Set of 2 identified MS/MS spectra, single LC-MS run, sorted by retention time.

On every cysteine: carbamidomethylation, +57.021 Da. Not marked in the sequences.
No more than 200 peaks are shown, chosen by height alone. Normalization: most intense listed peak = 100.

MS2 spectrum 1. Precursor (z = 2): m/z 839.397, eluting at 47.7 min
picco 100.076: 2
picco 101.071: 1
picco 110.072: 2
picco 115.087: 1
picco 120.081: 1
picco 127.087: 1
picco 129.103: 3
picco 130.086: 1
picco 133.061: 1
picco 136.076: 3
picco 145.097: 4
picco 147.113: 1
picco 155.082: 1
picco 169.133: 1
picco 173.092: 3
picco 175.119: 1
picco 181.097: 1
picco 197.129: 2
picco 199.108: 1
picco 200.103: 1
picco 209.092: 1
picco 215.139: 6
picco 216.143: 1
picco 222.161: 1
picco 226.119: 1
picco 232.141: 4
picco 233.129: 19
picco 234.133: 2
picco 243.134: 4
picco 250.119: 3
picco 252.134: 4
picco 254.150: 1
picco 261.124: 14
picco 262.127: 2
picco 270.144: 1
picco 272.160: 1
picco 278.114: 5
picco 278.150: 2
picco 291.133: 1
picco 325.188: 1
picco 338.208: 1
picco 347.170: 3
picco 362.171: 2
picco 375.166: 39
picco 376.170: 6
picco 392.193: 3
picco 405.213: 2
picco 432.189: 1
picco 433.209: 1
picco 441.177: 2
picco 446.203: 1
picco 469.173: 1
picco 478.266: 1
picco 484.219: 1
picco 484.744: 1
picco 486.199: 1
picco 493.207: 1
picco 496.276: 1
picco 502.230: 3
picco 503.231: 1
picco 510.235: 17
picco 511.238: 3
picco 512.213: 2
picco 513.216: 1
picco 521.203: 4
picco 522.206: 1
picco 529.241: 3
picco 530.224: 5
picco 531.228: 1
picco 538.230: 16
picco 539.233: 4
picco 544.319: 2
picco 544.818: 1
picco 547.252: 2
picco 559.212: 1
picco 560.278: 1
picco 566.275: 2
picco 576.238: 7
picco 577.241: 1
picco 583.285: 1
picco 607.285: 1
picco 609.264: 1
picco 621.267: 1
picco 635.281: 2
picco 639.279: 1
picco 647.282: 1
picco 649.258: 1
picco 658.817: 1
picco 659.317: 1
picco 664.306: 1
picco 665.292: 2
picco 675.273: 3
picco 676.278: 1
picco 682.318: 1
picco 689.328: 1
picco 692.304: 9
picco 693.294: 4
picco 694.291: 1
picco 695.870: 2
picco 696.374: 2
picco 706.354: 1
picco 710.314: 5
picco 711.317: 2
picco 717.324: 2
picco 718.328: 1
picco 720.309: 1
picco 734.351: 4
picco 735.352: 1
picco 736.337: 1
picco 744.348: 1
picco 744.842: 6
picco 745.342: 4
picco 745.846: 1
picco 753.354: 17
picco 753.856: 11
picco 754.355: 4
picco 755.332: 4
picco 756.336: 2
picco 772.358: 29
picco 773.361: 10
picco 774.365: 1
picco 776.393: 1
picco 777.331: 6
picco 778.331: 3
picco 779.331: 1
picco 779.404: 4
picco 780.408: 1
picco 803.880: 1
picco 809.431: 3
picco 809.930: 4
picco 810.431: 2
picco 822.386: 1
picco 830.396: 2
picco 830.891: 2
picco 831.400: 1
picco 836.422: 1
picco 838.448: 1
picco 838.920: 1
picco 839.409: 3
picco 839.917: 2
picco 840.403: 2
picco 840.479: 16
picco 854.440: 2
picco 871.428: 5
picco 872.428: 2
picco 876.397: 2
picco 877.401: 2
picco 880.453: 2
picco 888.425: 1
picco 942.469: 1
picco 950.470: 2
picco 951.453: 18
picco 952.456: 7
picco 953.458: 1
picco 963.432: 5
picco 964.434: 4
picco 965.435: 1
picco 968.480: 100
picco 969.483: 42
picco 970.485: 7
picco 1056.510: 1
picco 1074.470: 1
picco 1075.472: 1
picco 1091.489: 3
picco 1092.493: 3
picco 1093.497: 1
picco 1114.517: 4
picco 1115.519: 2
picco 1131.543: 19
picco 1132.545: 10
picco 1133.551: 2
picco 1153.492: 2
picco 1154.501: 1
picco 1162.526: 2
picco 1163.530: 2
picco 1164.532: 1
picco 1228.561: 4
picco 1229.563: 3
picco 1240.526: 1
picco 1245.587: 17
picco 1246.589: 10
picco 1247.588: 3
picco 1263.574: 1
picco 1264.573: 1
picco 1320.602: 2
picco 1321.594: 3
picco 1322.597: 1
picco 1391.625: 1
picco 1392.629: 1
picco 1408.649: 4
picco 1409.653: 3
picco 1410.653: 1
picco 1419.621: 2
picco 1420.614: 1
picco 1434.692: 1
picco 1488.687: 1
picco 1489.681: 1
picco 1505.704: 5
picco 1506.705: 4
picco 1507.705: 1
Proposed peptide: ATPYNYPVPVRDDGN
Conf.: almost certain, 99%
Modified residues: none
Bond coverage: 10 of 14
Protein match: NADH dehydrogenase [ubiquinone] 1 alpha subcomplex subunit 3 (NDUFA3, O95167)
Matched peaks: y9 (968.48) | y9+i (969.48) | int PYN (375.17) | y7 (772.36) | y10 (1131.54) | int PY-28 (233.13) | y9-17 (951.45) | y11 (1245.59) | y13^2 (753.35) | int PYNY (538.23) | int PY (261.12) | y13^2+i (753.86) | y11+i (1246.59) | y10+i (1132.55) | y7+i (773.36) | b6-18 (692.30) | y9+2i (970.49) | y9-17+i (952.46) | y5 (576.24) | int PYN+i (376.17) | y13-17^2 (744.84) | b6 (710.31) | y13 (1505.70) | b5-17 (530.22) | y8 (871.43) | int YN (278.11) | b6-17 (693.29) | y7-17 (755.33) | y12 (1408.65) | y13^2+2i (754.36) | a2 (145.10) | int PYNY+i (539.23) | y11-17 (1228.56) | b3-18 (252.13) | y13-17^2+i (745.34) | y13+i (1506.71) | y10-17 (1114.52) | int PYNYPV (734.35) | b2 (173.09) | imm Y (136.08) | y12+i (1409.65) | y11+2i (1247.59) | int YN-28 (250.12) | y11-17+i (1229.56) | b5-18 (529.24) | b5 (547.25) | y10+2i (1133.55) | int PV (197.13) | precursor-18^2+i (830.89) | precursor-18^2 (830.40) | y8+i (872.43) | b6+i (711.32) | y9-18 (950.47) | int PY-28+i (234.13) | int YNY (441.18) | int PY+i (262.13) | a4 (405.21) | y10^2 (566.28) | y10-17+i (1115.52) | int PYNYP (635.28) | int TPY (362.17) | y7-17+i (756.34) | y7+2i (774.37) | y9^2 (484.74) | y12-17 (1391.63) | y9-17+2i (953.46) | int PV-28 (169.13) | b6-17+i (694.29) | y5+i (577.24) | int TP-18 (181.10) | int PVRDD (583.29) | int PYNYPV+i (735.35) | y1 (133.06) | a6 (682.32) | b4 (433.21) | y13+2i (1507.71) | precursor-18^2+2i (831.40) | b3 (270.14) | y13-17^2+2i (745.85) | y12+2i (1410.65) | y14^2 (803.88) | int TP (199.11) | b2-18 (155.08) | y12-17+i (1392.63) | b5-17+i (531.23) | y5-17 (559.21) | y13-18^2 (744.35) | b8-18 (888.43)

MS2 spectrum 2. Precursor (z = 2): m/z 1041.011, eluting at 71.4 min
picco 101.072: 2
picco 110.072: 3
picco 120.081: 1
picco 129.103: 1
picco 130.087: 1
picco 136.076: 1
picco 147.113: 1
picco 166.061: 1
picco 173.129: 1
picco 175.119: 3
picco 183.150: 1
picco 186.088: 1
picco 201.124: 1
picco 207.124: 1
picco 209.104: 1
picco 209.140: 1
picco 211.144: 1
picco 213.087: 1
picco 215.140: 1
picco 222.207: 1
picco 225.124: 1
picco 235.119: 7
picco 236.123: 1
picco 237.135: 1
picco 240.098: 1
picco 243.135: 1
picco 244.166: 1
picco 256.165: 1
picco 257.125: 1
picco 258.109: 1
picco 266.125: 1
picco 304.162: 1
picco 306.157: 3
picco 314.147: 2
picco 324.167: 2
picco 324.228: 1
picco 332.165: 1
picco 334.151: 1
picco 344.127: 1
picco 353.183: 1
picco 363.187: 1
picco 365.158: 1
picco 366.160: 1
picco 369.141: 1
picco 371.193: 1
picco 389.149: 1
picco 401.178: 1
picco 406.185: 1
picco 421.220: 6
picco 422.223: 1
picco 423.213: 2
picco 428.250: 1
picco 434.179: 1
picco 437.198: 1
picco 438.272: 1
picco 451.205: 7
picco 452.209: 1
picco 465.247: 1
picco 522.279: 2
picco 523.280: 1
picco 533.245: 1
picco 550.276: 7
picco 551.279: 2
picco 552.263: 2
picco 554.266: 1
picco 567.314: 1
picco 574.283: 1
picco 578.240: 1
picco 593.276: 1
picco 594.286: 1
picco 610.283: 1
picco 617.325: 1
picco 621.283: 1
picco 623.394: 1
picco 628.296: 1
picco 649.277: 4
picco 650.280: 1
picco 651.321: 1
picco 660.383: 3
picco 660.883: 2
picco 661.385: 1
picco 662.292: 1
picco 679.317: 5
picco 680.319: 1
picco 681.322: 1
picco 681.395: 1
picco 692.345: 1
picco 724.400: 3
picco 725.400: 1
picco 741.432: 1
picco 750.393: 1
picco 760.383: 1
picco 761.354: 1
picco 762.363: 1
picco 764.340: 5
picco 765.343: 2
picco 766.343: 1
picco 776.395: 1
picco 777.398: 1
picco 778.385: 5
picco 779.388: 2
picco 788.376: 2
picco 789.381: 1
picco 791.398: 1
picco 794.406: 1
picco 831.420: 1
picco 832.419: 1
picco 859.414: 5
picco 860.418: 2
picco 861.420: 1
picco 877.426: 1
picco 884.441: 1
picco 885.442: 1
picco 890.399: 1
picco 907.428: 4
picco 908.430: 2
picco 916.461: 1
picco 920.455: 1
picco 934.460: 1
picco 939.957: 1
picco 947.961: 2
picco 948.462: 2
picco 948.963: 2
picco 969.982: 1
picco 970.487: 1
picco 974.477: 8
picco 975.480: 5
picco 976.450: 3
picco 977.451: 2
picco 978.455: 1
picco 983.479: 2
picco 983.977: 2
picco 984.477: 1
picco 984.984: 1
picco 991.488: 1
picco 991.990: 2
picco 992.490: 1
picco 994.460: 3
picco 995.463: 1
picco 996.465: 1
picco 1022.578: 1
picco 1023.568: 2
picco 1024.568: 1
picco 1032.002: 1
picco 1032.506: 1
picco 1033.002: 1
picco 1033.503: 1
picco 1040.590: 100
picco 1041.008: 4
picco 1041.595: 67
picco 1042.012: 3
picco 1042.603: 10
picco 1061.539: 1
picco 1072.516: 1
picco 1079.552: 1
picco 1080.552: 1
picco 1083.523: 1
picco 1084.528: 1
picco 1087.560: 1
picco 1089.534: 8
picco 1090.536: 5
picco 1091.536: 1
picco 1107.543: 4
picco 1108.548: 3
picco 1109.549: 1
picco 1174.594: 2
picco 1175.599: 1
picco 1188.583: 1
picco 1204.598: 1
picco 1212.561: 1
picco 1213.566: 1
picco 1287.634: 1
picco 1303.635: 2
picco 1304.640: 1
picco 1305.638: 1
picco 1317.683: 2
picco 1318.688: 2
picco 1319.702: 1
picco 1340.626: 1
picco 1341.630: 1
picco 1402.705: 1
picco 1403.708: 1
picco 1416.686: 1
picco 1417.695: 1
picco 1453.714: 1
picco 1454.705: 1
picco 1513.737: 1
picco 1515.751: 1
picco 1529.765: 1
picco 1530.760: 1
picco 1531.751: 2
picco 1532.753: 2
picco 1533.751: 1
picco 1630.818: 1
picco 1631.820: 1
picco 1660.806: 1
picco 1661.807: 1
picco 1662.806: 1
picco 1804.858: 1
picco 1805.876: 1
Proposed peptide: NAQHVEVESIPLPDMPHAP
Conf.: almost certain, 99%
Modified residues: none
Bond coverage: 16 of 18
Protein match: WW domain-binding protein 11 (WBP11, Q9Y2W2)
Matched peaks: y9 (974.48) | b10-18 (1089.53) | int PH (235.12) | b5 (550.28) | b4 (451.21) | y4 (421.22) | y7 (764.34) | b6 (679.32) | y8-18 (859.41) | y9+i (975.48) | b7 (778.39) | b10-18+i (1090.54) | precursor^2 (1041.01) | y6-18 (649.28) | b8 (907.43) | b10 (1107.54) | b9-18 (976.45) | b10+i (1108.55) | imm H (110.07) | y3-18 (306.16) | b9 (994.46) | b17^2+i (948.46) | b17^2 (947.96) | b18^2+i (983.98) | b18^2 (983.48) | y12 (1303.64) | y14 (1531.75) | imm Q (101.07) | a5 (522.28) | b12 (1317.68) | y7+i (765.34) | y3 (324.17) | b8+i (908.43) | y8-18+i (860.42) | y14+i (1532.75) | b7+i (779.39) | b17^2+2i (948.96) | b9-18+i (977.45) | y5 (552.26) | b12+i (1318.69) | b3 (314.15) | a4 (423.21) | b5+i (551.28) | y11 (1174.59) | int PDMPH (578.24) | b6+i (680.32) | int PH-28 (207.12) | b9+i (995.46) | b4+i (452.21) | precursor-17^2+i (1033.00) | y4+i (422.22) | int PLPDM (554.27) | y15 (1630.82) | int IP (211.14) | int HA (209.10) | y6-18+i (650.28) | y12+i (1304.64) | y13 (1402.71) | b18^2+2i (984.48) | b10-18+2i (1091.54) | int SI (201.12) | int MPHA (437.20) | y15+i (1631.82) | int HV (237.14) | y10 (1087.56) | y11+i (1175.60) | int PD (213.09) | precursor-17^2 (1032.51) | b5-17 (533.25) | b15+i (1661.81) | int PDM (344.13) | int IPL (324.23) | b15 (1660.81) | y14+2i (1533.75) | a7 (750.39) | precursor-17^2+2i (1033.50) | b2 (186.09) | b7-17 (761.35) | a10 (1079.55) | b11 (1204.60) | b8-17 (890.40) | b9+2i (996.47) | int SI-28 (173.13) | y8-18+2i (861.42) | int HV-28 (209.14) | b10+2i (1109.55) | y13+i (1403.71) | b4-17 (434.18) | b14 (1529.77) | y8 (877.43) | y7+2i (766.34) | b18^2+3i (984.98) | int PH+i (236.12) | int IP-28 (183.15) | y17-17^2 (939.96) | a6 (651.32) | int MPH (366.16) | y14-18 (1513.74) | b12+2i (1319.70) | b7-17+i (762.36) | b15+2i (1662.81) | b6+2i (681.32) | b9-18+2i (978.46) | int HVEV (465.25) | y16^2 (884.44) | a5+i (523.28) | b6-17 (662.29) | b14+i (1530.76) | a10+i (1080.55) | int QH (266.13) | y12+2i (1305.64) | precursor-18^2 (1032.00)

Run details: Species of origin: Homo sapiens. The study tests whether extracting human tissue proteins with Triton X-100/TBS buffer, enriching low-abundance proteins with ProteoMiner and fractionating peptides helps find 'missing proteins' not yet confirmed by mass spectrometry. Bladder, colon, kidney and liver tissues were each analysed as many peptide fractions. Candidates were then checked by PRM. Conditions of this sample: material: bladder tissue; method: LC-MS/MS, Q Exactive HF. Dissociation method: HCD.